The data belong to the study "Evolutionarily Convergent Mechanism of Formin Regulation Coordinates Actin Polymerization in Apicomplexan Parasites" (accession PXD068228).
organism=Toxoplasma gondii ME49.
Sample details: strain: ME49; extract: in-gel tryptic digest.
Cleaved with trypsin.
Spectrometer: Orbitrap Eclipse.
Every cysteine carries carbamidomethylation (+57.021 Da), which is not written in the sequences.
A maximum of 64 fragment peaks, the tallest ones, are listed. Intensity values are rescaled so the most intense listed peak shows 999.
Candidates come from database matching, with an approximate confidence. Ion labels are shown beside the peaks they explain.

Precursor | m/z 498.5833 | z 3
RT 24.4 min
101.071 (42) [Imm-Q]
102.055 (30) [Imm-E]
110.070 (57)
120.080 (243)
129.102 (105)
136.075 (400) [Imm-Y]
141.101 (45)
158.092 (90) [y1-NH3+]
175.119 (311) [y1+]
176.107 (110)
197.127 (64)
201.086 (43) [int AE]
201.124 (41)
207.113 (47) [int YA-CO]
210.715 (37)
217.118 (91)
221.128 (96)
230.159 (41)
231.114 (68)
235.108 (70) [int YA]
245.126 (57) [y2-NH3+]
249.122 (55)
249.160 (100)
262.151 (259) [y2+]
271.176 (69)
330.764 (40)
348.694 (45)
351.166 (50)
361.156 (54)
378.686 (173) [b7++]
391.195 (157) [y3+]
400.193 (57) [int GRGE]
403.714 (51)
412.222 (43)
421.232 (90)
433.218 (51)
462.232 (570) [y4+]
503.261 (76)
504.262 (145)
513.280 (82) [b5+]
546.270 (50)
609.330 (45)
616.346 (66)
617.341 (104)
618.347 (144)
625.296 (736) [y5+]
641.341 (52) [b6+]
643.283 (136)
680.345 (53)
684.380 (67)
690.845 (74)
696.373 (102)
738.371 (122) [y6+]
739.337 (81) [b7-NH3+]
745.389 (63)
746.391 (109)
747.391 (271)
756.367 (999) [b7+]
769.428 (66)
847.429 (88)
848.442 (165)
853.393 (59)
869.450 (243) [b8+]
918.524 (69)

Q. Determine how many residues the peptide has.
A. Residue count: 13.

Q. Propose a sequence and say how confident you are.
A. LGRGEQDLYAESR [very strong, 99%]

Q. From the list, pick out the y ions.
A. y1, y2, y3, y4, y5 and y6.